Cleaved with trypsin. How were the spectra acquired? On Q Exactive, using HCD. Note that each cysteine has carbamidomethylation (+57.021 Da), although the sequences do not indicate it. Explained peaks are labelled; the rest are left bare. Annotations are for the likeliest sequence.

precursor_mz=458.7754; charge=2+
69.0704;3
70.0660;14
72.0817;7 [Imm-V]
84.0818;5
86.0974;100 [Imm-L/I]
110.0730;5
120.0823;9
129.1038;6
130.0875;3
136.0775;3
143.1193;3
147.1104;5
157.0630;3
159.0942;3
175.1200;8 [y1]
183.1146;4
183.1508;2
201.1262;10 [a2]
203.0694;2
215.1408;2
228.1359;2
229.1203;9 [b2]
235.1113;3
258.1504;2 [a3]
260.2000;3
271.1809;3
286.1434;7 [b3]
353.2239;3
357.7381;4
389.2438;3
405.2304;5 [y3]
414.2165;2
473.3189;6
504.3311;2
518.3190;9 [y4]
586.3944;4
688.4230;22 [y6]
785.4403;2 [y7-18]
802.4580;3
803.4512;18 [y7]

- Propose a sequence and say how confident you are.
  1. IDGLLVMR	99%

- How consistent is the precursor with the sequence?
  Against the calculated m/z of 458.7679, the error is +16.4 ppm.

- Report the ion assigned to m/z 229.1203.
  For m/z 229.1203, the assignment is b2: the first 2 residues (ID), charge 1+.